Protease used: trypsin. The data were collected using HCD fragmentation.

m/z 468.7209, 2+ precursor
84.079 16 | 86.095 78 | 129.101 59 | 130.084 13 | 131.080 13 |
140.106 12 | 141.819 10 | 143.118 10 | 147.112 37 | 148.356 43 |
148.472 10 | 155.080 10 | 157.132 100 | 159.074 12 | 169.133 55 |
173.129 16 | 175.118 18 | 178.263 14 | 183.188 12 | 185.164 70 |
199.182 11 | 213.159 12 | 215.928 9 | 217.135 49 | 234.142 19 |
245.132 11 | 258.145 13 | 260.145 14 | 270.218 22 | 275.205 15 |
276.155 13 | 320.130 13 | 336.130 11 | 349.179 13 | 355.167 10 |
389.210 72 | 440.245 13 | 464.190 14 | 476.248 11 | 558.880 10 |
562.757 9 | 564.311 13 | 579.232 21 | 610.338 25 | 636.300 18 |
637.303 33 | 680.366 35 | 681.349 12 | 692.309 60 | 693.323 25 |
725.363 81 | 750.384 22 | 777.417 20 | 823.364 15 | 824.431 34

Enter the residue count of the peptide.
It contains 8 residues.

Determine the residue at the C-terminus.
K (lysine).

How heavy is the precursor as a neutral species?
The calculation (m/z − 1.00728) × 2 returns 935.427 Da.

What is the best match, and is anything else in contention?
LMIDDDSK (prob. 0.99)

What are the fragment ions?
y1 147.112 | y2 234.142 | y4 464.190 | y5 579.232 | y6 692.309 | y7 823.364 | b2 245.132 | y1-H2O 129.101 | y1-NH3 130.084 | a2 217.135 | imm. K-NH3 84.079 | imm. L/I 86.095

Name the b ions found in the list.
b2.

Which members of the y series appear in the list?
y1, y2, y4, y5, y6 and y7.